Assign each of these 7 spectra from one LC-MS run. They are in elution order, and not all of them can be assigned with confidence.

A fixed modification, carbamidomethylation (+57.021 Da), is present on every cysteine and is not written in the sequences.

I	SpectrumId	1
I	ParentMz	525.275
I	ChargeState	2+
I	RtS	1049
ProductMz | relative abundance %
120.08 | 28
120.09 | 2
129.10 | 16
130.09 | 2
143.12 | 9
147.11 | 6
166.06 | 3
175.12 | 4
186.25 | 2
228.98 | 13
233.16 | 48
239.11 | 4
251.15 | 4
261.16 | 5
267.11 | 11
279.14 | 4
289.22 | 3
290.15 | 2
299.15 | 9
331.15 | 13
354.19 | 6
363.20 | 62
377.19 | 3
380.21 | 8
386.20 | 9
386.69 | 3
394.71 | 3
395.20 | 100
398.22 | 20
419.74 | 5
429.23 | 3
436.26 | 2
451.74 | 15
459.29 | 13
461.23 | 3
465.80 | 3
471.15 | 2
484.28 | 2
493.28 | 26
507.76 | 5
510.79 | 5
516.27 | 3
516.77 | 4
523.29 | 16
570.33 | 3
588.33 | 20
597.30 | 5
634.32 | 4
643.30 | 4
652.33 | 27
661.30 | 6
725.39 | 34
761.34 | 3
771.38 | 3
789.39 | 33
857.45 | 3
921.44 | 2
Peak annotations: 395.20 [y6++]; 363.20 [y6-CH4SO++]; 233.16 [a2+]; 725.39 [y6-CH4SO+]; 789.39 [y6+]; 120.08 [imm. F]; 652.33 [y5+]; 493.28 [parent-CH4SO++]; 398.22 [b3+]; 588.33 [y5-CH4SO+]; 523.29 [y4+]; 129.10 [y1-H2O+]; 451.74 [y7++]; 459.29 [y4-CH4SO+]; 267.11 [int(HE)]; 386.20 [y6-H2O++]; 380.21 [b3-H2O+]; 147.11 [y1+]; 419.74 [y7-CH4SO++]; 261.16 [b2+]; 516.77 [parent-NH3++]; 634.32 [y5-H2O+]; 251.15 [int(IH)]; 239.11 [int(HE-CO)]; 289.22 [y2+]; 771.38 [y6-H2O+]; 516.27 [parent-H2O++]; 386.69 [y6-NH3++]; 290.15 [int(M(+15.99)K(+14.02))]; 436.26 [y3+]; 130.09 [y1-NH3+]
Potential peptides: {"FIHESM(+15.99)K(+14.02)K": "strong, 90%"}
Formula: C47H76N12O13S; Bond coverage: 7 of 7

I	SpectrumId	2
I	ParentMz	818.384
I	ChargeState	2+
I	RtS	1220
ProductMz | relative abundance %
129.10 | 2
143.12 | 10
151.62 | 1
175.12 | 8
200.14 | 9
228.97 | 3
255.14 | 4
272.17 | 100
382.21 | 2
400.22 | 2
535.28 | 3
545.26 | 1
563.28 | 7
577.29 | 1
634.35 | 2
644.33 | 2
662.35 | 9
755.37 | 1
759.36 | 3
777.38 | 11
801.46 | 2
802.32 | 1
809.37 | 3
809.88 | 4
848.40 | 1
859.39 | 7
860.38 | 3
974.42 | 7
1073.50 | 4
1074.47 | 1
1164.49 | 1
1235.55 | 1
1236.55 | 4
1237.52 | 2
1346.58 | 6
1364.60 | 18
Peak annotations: 272.17 [y2+]; 1364.60 [b13+]; 777.38 [b7+]; 662.35 [b6+]; 200.14 [int(GK(+14.02))]; 175.12 [y1+]; 563.28 [b5+]; 859.39 [y8+]; 974.42 [y9+]; 1346.58 [b13-H2O+]; 1236.55 [y11+]; 255.14 [y2-NH3+]; 1073.50 [y10+]; 759.36 [b7-H2O+]; 535.28 [a5+]; 382.21 [b4-H2O+]; 400.22 [b4+]
Potential peptides: {"EAGK(+14.02)YVDAANESDPR": "moderate, 70%", "E(+14.02)AGKYVDAANESDPR": "very weak, 20%"}
The doubt is over which residue is modified.

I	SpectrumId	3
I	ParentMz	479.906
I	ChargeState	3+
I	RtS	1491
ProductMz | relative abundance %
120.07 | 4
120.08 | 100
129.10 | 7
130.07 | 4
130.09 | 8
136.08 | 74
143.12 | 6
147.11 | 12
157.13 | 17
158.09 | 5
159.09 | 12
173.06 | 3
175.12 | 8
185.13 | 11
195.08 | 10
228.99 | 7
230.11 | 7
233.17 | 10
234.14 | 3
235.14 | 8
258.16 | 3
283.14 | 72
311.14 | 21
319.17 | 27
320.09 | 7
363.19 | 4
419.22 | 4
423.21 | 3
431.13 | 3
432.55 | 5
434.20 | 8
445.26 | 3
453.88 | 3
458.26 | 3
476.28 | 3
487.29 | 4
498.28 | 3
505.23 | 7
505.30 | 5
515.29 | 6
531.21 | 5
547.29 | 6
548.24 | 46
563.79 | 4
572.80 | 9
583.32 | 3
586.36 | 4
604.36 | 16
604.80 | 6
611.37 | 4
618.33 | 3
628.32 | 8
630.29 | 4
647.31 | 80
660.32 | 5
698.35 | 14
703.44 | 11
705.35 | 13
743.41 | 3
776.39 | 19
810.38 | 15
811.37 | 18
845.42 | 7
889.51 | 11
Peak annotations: 604.36 [y5+]; 159.09 [imm. W]; 147.11 [y1+]; 703.44 [y6+]; 889.51 [y7+]; 572.80 [y10-CH4SO++]; 130.09 [y1-NH3+]; 129.10 [y1-H2O+]; 230.11 [b2+]; 547.29 [y9++]; 515.29 [y9-CH4SO++]; 604.80 [y10++]; 660.32 [y11-NH3++]; 505.30 [y4+]; 363.19 [y3+]; 586.36 [y5-H2O+]; 487.29 [y4-H2O+]; 445.26 [y7++]
Potential peptides: {"TQDGM(+15.99)WVVK(+14.02)TDK": "weak, 40%", "something unlisted": "weak, 60%"}

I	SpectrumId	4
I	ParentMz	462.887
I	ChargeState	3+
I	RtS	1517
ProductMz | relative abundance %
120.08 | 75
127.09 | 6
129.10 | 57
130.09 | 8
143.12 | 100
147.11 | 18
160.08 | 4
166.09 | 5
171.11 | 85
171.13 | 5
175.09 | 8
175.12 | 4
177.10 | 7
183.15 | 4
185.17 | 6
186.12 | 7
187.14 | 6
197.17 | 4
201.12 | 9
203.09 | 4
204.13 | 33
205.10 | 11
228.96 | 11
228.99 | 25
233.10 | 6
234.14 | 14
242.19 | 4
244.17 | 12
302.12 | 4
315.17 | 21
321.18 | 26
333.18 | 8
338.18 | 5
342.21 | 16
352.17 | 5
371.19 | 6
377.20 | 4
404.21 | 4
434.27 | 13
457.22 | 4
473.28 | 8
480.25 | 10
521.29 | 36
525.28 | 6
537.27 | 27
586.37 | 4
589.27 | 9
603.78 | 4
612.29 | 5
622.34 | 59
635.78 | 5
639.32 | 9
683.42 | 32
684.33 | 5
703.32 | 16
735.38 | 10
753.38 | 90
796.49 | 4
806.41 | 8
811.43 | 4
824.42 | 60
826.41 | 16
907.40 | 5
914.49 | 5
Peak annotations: 120.08 [imm. F]; 129.10 [y1-H2O+]; 204.13 [y2+]; 537.27 [y5+]; 315.17 [y3-H2O+]; 147.11 [y1+]; 480.25 [y4+]; 333.18 [y3+]; 130.09 [y1-NH3+]; 186.12 [y2-H2O+]; 635.78 [y11-NH3++]; 907.40 [b8+]; 457.22 [parent-NH3+++]
Potential peptides: {"VMRGD(+14.02)NYGFEGK": "weak, 60%", "VMR(+14.02)GDNYGFEGK": "very weak, 25%", "something unlisted": "very weak, 15%"}
The doubt is over which residue is modified.

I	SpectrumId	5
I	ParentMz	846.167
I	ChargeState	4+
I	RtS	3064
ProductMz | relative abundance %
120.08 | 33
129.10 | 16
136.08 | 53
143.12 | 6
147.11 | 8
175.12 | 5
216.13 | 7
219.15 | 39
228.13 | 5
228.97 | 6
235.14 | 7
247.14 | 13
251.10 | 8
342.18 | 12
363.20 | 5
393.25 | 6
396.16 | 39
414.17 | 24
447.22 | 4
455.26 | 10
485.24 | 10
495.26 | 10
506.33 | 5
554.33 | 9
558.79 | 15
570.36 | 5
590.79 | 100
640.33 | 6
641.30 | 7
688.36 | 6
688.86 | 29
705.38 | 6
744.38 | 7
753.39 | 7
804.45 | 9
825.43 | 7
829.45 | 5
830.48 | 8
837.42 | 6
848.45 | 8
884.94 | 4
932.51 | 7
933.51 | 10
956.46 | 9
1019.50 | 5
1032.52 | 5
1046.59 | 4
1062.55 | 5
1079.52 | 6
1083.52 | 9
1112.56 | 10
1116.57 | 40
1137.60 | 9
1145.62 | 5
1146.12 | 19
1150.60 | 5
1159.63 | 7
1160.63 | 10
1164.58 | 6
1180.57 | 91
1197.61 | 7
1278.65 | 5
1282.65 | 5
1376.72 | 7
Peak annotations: 136.08 [imm. Y]; 688.86 [b13++]; 129.10 [y1-H2O+]; 1112.56 [y11+]; 956.46 [y9+]; 848.45 [b8+]; 147.11 [y1+]; 825.43 [y8+]; 641.30 [y6+]; 1376.72 [b13+]; 1062.55 [b10+]; 570.36 [b6+]; 1282.65 [y13+]; 447.22 [y4+]
Potential peptides: {"AK(+14.02)GSLVYDVDGKEYIDM(+15.99)NAGIGVMALGHGNEK": "very weak, 35%", "something unlisted": "moderate, 65%"}

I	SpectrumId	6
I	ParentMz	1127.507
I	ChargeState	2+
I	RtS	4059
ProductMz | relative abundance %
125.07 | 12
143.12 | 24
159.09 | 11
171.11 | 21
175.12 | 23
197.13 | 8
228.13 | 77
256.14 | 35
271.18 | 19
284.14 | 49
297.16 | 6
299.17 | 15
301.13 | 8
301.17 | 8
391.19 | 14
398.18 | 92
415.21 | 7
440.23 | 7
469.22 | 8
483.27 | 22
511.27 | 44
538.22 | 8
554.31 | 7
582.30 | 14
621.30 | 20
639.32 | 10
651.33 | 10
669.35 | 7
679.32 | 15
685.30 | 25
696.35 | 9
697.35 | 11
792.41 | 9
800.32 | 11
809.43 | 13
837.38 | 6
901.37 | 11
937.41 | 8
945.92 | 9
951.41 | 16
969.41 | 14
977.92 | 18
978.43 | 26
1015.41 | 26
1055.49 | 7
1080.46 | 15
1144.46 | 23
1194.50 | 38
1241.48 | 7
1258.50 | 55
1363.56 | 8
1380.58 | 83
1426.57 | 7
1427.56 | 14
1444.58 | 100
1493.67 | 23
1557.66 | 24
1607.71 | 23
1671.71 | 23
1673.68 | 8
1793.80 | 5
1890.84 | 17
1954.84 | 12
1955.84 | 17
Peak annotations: 1444.58 [y11+]; 398.18 [int(PWN)]; 1380.58 [y11-CH4SO+]; 228.13 [b3+]; 1258.50 [y10+]; 284.14 [int(PW)]; 511.27 [int(PWNI)]; 1194.50 [y10-CH4SO+]; 256.14 [int(PW-CO)]; 1015.41 [y8+]; 978.43 [y15++ M+1]; 685.30 [y5+]; 1557.66 [y12+]; 143.12 [a2+]; 1144.46 [y9+]; 175.12 [y1+]; 1671.71 [y13+]; 1607.71 [y13-CH4SO+]; 1493.67 [y12-CH4SO+]; 171.11 [b2+]; 621.30 [y5-CH4SO+]; 271.18 [a4+]; 977.92 [y15++]; 1890.84 [y15-CH4SO+]; 1955.84 [y15+ M+1]; 951.41 [y8-CH4SO+]; 299.17 [b4+]; 1080.46 [y9-CH4SO+]; 679.32 [b7-NH3+]; 969.41 [y15-NH3++]; 391.19 [y3+]; 1427.56 [y11-NH3+]; 582.30 [b6+]; 809.43 [b8+]; 1954.84 [y15+]; 159.09 [imm. W]; 697.35 [int(PWNIW)]; 800.32 [y6+]; 901.37 [y7+]; 792.41 [b8-NH3+]; 945.92 [y15-CH4SO++]; 696.35 [b7+]; 538.22 [y4+]; 469.22 [int(APWN)]; 301.13 [int(WN)]; 554.31 [a6+]; 1241.48 [y10-NH3+]; 1426.57 [y11-H2O+]; 837.38 [y7-CH4SO+]
Potential peptides: {"AVGAPWNIWNENTDFM(+15.99)SER at M+1": "very strong, 99%"}
Formula: C99H141N27O32S; Bond coverage: 15 of 18

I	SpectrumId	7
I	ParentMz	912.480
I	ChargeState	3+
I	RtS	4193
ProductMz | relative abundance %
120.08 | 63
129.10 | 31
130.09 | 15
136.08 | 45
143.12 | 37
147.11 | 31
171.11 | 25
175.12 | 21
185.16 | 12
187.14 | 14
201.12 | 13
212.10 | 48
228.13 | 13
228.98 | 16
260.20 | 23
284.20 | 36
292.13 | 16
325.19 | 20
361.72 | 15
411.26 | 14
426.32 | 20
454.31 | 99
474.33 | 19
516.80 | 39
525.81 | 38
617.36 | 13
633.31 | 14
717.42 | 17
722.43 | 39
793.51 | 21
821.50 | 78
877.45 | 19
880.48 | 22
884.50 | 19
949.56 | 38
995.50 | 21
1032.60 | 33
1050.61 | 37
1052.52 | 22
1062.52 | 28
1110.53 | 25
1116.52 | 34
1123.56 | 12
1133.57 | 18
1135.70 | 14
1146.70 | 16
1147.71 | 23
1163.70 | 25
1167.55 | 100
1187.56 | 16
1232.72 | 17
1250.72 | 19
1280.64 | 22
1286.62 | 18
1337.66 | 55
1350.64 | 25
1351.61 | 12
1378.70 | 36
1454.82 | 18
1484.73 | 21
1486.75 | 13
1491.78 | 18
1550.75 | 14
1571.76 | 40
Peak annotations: 1167.55 [y10+]; 454.31 [b4+]; 821.50 [b8+]; 120.08 [imm. F]; 1337.66 [y12+]; 212.10 [int(PN)]; 136.08 [imm. Y]; 1571.76 [y14+]; 516.80 [b10-H2O++]; 722.43 [b7+]; 949.56 [b9+]; 525.81 [b10++]; 1050.61 [b10+]; 143.12 [int(GL-CO)]; 1032.60 [b10-H2O+]; 147.11 [y1+]; 129.10 [y1-H2O+]; 1163.70 [b11+]; 1110.53 [y9+]; 171.11 [int(GL)]; 260.20 [y2+]; 1280.64 [y11+]; 880.48 [y7+]; 1484.73 [y13+]; 995.50 [y8+]; 793.51 [a8+]; 426.32 [a4+]; 325.19 [int(IPN)]; 474.33 [y4+]; 1250.72 [b12+]; 1454.82 [b14+]; 1232.72 [b12-H2O+]; 717.42 [y6+]; 292.13 [int(SFG)]; 361.72 [b7++]; 130.09 [y1-NH3+]; 187.14 [y3++]; 1135.70 [a11+]; 411.26 [b8++]; 228.13 [int(VQ)]; 201.12 [int(IS)]
Potential peptides: {"RIAIPNGVQTISFGLGDDYNETILK at M+1": "strong, 90%"}
Formula: C122H196N32O39; Bond coverage: 18 of 24

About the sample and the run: Proteolysis was carried out with trypsin. The instrument was Orbitrap Exploris 480, and the fragmentation method was HCD.